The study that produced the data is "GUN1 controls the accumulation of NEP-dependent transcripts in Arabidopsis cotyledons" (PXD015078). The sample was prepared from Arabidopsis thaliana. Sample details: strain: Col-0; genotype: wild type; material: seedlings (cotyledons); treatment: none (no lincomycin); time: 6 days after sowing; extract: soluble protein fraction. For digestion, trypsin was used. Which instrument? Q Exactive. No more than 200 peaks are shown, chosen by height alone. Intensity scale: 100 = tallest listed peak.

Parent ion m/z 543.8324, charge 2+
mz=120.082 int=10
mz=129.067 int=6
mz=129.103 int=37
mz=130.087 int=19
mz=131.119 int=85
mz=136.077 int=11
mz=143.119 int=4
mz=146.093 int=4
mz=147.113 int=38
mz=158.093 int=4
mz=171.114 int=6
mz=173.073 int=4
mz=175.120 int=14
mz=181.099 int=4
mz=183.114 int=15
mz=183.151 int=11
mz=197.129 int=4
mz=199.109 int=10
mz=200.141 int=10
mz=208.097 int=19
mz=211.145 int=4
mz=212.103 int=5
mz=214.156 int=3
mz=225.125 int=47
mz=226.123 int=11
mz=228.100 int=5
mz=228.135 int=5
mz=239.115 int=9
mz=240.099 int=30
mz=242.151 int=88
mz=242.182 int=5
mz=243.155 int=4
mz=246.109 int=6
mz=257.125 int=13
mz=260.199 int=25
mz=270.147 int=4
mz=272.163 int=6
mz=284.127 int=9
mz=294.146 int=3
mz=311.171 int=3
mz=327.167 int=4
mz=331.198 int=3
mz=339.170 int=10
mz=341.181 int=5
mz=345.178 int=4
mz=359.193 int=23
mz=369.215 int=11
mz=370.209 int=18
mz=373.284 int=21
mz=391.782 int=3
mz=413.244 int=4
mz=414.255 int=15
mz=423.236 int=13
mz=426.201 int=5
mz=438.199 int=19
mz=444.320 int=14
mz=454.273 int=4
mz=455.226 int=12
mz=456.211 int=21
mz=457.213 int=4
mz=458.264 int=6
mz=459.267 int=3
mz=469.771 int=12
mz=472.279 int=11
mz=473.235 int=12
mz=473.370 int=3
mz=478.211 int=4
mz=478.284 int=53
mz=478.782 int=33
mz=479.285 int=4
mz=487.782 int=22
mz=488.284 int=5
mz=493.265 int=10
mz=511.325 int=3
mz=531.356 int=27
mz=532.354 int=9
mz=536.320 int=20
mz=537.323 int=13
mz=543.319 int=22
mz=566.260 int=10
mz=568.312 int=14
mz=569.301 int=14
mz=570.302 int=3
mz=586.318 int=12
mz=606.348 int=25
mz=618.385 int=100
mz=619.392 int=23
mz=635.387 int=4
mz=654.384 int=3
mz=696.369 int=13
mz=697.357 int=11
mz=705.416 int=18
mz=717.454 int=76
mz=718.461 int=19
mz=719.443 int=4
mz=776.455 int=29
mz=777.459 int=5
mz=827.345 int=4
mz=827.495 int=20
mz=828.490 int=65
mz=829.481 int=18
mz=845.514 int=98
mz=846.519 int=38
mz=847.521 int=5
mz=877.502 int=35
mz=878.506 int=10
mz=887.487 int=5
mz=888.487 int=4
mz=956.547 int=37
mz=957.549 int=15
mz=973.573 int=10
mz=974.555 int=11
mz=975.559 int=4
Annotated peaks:
147.11,y1
260.20,y2
373.28,y3
444.32,y4
531.36,y5
618.39,y6
717.45,y7
845.51,y8
973.57,y9
242.15,b2
370.21,b3
129.10,y1-H2O
130.09,y1-NH3
827.50,y8-H2O
828.49,y8-NH3
414.26,y8-H2O 2+
956.55,y9-NH3
478.28,y9-H2O 2+
225.13,b2-NH3
696.37,b7-H2O
697.36,b7-NH3
214.16,a2
200.14,int(QV-CO)
228.10,int(SSA-H2O)
228.14,int(QV)
246.11,int(SSA)
257.13,int(QQ)
272.16,int(SAL)
345.18,int(VSSA)
359.19,int(SSAL)
243.16,b2 isotope
478.78,y9-H2O 2+ isotope
479.29,y9-H2O 2+ 2nd isotope
619.39,y6 isotope
718.46,y7 isotope
846.52,y8 isotope
847.52,y8 2nd isotope
957.55,y9-NH3 isotope
Sequence: IQQVSSALLK
Est. probability: 0.99
Alternative assignments: none in contention
Modified residues: none | Precursor error: +5.3 ppm | Intensity explained: 57% | Bonds covered: 9 of 9 | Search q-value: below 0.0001 | Precursor neutral mass: 1085.650 Da | Order taken from the database: none